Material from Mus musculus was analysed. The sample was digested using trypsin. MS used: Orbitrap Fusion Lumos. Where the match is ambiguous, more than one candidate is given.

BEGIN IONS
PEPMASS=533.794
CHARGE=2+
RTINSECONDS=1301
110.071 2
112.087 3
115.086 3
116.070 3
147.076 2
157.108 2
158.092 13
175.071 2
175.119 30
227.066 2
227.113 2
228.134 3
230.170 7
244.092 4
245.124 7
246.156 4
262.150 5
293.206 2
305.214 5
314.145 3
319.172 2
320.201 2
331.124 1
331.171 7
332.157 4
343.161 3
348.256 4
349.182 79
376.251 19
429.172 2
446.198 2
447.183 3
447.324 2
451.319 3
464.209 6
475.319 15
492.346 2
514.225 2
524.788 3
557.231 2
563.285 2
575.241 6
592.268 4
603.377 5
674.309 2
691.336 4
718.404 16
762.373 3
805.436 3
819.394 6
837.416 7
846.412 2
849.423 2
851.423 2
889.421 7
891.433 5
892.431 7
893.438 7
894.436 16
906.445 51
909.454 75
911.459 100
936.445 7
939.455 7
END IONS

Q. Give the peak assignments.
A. 112.09 is imm R-17, 157.11 is y1-18, 158.09 is y1-17, 175.12 is y1, 245.12 is y2-17, 262.15 is y2, 305.21 is intact tag, 331.12 is int QN(deam)S, 331.17 is y3-18, 332.16 is y3-17, 343.16 is int VQN(deam), 348.26 is a1, 349.18 is y3, 376.25 is b1, 446.20 is y4-18, 447.18 is y4-17, 447.32 is a2, 464.21 is y4, 475.32 is b2, 524.79 is p-18^2+, 575.24 is y5-17, 592.27 is y5, 603.38 is b3, 674.31 is y6-17, 691.34 is y6, 718.40 is b4, 805.44 is b5

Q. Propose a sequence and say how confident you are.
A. (tmtpro)-AVQN(deam)SSR
Estimated probability: 0.99

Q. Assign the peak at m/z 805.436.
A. The peak at m/z 805.436 is b5: the first 5 residues (AVQNS), charge 1+.

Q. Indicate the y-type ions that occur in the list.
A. y1, y2, y3, y4, y5 and y6.

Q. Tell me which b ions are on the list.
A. b1, b2, b3, b4 and b5.

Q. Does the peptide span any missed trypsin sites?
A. No site was missed.